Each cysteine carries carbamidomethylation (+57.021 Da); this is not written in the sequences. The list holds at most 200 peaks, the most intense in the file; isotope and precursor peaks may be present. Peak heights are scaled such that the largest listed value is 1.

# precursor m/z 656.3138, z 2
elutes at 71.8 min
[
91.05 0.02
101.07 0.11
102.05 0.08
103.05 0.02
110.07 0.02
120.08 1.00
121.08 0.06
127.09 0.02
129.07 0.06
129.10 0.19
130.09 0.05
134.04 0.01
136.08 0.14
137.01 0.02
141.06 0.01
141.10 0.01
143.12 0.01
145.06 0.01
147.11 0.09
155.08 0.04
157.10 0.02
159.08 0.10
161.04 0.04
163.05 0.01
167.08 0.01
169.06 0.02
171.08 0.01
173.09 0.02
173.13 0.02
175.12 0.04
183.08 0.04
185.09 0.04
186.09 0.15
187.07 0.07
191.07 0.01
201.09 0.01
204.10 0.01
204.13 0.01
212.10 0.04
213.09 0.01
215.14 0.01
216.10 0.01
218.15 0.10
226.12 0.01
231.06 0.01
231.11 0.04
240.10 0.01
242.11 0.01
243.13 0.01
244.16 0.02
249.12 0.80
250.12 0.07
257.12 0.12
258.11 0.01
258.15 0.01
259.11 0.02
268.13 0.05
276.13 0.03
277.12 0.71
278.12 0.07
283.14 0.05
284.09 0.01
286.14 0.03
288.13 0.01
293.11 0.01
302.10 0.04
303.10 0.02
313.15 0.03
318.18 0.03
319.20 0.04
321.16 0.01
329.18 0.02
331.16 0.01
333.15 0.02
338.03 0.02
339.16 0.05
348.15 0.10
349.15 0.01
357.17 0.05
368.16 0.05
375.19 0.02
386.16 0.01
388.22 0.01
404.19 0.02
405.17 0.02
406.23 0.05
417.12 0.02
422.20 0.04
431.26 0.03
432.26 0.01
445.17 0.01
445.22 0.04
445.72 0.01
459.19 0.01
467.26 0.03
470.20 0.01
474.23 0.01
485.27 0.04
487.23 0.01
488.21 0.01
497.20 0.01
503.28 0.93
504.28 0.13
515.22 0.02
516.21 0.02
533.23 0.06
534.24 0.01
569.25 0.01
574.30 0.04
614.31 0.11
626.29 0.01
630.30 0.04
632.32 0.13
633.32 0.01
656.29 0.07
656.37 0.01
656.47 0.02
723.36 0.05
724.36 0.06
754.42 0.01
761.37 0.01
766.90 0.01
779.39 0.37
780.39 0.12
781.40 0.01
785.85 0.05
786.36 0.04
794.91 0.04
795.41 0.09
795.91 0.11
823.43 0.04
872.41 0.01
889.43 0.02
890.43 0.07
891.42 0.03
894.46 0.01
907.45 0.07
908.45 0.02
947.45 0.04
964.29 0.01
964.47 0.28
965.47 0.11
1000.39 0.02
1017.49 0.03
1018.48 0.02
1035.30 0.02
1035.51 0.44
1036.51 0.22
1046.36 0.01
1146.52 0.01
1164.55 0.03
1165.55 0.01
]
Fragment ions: 101.07: imm Q; 102.05: imm E; 120.08: imm F; 121.08: imm F iso1; 129.07: int AG; 129.10: y1-H2O+; 130.09: y1-NH3+; 147.11: y1+; 155.08: int TA-H2O; 157.10: int PS-CO; 167.08: int PS-H2O; 173.09: int TA; 183.08: int EA-H2O; 185.09: int PS; 201.09: int EA; 218.15: y2+; 240.10: int EAG-H2O; 249.12: a2+; 250.12: a2+ iso1; 257.12: int AGQ; 258.11: int EAG; 259.11: b2-H2O+; 268.13: int PST-H2O; 276.13: int QF; 277.12: b2+; 278.12: b2+ iso1; 286.14: int PST; 319.20: y3+; 333.15: int GQF; 348.15: b3+; 357.17: int PSTA; 386.16: int EAGQ; 388.22: y4-H2O+; 404.19: int AGQF; 405.17: b4+; 406.23: y4+; 445.22: y8-H2O++; 445.72: y8-H2O++ iso1; 474.23: y9-NH3++; 485.27: y5-H2O+; 503.28: y5+; 504.28: y5+ iso1; 515.22: b5-H2O+; 516.21: b5-NH3+; 533.23: b5+; 534.24: b5+ iso1; 614.31: y6-H2O+; 632.32: y6+; 761.37: y7-H2O+; 779.39: y7+; 780.39: y7+ iso1; 781.40: y7+ iso2; 890.43: y8-NH3+; 907.45: y8+; 908.45: y8+ iso1; 947.45: y9-NH3+; 964.47: y9+; 965.47: y9+ iso1; 1017.49: y10-H2O+; 1018.48: y10-NH3+; 1035.51: y10+; 1036.51: y10+ iso1; 1164.55: y11+; 1165.55: y11+ iso1
Peptide call: FEAGQFEPSTAK
Conf.: 0.99
PTMs: none
Calculated mass: 1310.6143 Da
Source protein: Cytochrome c oxidase assembly factor 6 homolog (EGK_02123, A0A8J8YG66)
Position in protein: 141-152
Observed mass: 1310.613 Da

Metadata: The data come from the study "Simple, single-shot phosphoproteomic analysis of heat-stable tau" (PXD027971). The study covers Macaca mulatta and Rattus norvegicus. Sample details: material: dorsolateral prefrontal cortex; time: 25.3 years of age; age group: aged; extract: heat-stable fraction, total lysate (unenriched). The peptides come from proteins digested with trypsin. Acquired on Q Exactive.